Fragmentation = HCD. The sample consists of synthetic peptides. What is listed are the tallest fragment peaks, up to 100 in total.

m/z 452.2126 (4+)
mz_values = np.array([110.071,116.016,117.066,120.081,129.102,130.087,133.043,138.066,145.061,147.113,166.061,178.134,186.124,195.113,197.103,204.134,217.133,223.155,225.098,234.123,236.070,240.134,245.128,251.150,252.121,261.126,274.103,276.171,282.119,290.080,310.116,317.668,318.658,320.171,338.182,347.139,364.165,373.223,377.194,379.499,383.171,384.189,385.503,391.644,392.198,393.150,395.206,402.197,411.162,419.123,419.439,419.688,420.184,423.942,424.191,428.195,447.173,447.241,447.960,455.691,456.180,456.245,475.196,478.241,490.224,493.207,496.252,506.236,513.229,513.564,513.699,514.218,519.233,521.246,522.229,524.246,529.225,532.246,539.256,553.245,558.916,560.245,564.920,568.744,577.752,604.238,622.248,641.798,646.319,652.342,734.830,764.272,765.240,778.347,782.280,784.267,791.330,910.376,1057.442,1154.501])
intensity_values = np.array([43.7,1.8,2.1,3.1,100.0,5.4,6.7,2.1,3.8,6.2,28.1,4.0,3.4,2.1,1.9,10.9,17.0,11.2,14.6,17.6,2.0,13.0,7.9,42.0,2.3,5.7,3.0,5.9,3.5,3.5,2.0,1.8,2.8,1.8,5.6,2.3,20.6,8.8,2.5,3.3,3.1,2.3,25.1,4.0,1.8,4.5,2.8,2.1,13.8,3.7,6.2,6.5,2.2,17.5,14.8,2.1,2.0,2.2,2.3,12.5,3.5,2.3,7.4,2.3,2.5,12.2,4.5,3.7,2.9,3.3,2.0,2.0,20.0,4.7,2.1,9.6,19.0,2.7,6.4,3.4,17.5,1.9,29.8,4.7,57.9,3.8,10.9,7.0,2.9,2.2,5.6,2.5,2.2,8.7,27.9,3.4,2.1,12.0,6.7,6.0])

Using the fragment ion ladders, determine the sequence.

The neutral mass is 1804.821 Da for the 4+ precursor at m/z 452.2126.

From a start of water plus a proton (19.018), the y ions read from the C-terminal end:
y1 147.113: +128.095 = K
y2 204.134: +57.021 = G
y3 364.165: +160.031 = C(+57.02)
y4 493.207: +129.042 = E
y5 622.248: +129.041 = E
y6 782.280: +160.032 = C(+57.02)
y7 910.376: +128.096 = K
y8 1057.442: +147.066 = F
y9 1154.501: +97.059 = P
The whole peptide (MH+) lies 651.33 above the last y ion, matching a gap (residues unknown)

b ladder as read from the N-terminus, with a proton (1.007) as the base:
b2 251.150: +250.143 = maybe H + L/I; order not shown
b3 338.182: +87.032 = S
b4 395.206: +57.024 = G
b5 524.246: +129.040 = E
b6 652.342: +128.096 = K

The steps fix (250.143 Da)SGEKPFKC(+57.02)EEC(+57.02)GK, where a mass stands for residues that they leave open.

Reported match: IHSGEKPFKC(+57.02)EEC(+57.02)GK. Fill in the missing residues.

250.143 = IH (calculated 250.143)
Total: 1804.824 Da calculated, 1804.821 Da from the precursor.

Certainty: 99%
Peak assignments: 110.071 = H immonium | 117.066 = int(SG-CO) | 120.081 = F immonium | 129.102 = y1-H2O | 130.087 = y1-NH3 | 133.043 = C(cam) immonium | 145.061 = int(SG) | 147.113 = y1 | 186.124 = y2-H2O | 197.103 = int(HS-CO) | 204.134 = y2 | 217.133 = int(PF-CO) | 223.155 = a2 | 225.098 = int(HS) | 245.128 = int(PF) | 251.150 = b2 | 274.103 = int(SGE) | 276.171 = int(FK) | 282.119 = int(HSG) | 290.080 = int(C(+57.02)E) | 317.668 = b6-H2O²⁺ | 320.171 = b3-H2O | 338.182 = b3 | 347.139 = y3-NH3 | 364.165 = y3 | 373.223 = int(KPF) | 377.194 = b4-H2O | 385.503 = y9³⁺ | 391.644 = y6²⁺ | 395.206 = b4 | 402.197 = int(SGEK) | 411.162 = int(HSGE) | 419.123 = int(C(+57.02)EE) | 423.942 = y14⁴⁺ | 424.191 = y14⁴⁺ 13C | 447.173 = y7-NH3²⁺ | 447.960 = precursor-NH3⁴⁺ | 455.691 = y7²⁺ | 475.196 = y4-H2O | 490.224 = y12³⁺ | 493.207 = y4 | 496.252 = a5 | 506.236 = b5-H2O | 519.233 = y13³⁺ | 524.246 = b5 | 529.225 = y8²⁺ | 564.920 = y14³⁺ | 568.744 = y9-H2O²⁺ | 577.752 = y9²⁺ | 604.238 = y5-H2O | 622.248 = y5 | 641.798 = y10²⁺ | 652.342 = b6 | 734.830 = y12²⁺ | 764.272 = y6-H2O | 778.347 = y13²⁺ | 782.280 = y6 | 910.376 = y7 | 1057.442 = y8 | 1154.501 = y9